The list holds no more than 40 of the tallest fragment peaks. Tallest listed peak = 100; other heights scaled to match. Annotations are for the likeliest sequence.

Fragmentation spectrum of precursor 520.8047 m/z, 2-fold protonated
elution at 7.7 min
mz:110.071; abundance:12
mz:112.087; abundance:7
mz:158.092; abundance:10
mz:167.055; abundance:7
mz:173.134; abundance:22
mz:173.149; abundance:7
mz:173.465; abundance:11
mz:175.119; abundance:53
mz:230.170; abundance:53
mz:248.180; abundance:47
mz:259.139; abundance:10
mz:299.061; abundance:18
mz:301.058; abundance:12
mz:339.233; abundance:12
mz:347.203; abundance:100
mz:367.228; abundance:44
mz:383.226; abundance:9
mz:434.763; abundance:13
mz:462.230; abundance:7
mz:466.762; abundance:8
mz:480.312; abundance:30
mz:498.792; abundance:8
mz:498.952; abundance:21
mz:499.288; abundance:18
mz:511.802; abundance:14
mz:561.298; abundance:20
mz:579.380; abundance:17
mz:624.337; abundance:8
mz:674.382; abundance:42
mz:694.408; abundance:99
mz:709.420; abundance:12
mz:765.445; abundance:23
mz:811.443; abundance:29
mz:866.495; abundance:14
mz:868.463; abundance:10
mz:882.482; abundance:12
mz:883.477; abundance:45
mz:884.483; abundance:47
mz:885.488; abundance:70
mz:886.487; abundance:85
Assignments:
mz,ion
175.119,y1
347.203,y3
462.230,y4
561.298,y5
674.382,y6
367.228,b1
480.312,b2
579.380,b3
694.408,b4
765.445,b5
383.226,b5(2+)
866.495,b6
158.092,y1-NH3
259.139,y2-NH3
339.233,a1
511.802,p-H2O(2+)
110.071,Imm-H
112.087,Imm-R-NH3
230.170,tag ion
Best hit: [TMT6plex]-HIVDATR
Reliability: 99%
Alternatives: none found
Mods: a TMT 6/10/11-plex tag on the N-terminus
Chemical formula: C42[13C]4H78N13[15N]O13
Theoretical neutral mass: 1039.5977 Da
Mass error: -2.8 ppm
Intensity explained: 53%
Source protein: tRNA (adenine(58)-N(1))-methyltransferase non-catalytic subunit TRM6 (CTHT_0020790, G0S3F1)
Neutral mass: 1039.595 Da

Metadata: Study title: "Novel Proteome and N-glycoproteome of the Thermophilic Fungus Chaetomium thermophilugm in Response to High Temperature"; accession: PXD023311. Organism: Thermochaetoides thermophila. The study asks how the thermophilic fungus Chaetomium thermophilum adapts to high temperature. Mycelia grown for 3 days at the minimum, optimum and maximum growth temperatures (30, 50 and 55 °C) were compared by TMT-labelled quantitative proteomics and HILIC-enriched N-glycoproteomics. Recorded for this sample: strain: CGMCC 3.17990; material: mycelium; medium: CCM medium; time: 3 days growth; temperature: 30, 50 and 55 °C mixed in one TMT set; fraction: 1. Digestion enzyme: trypsin. Precursors were fragmented using HCD; instrument: Q Exactive Plus.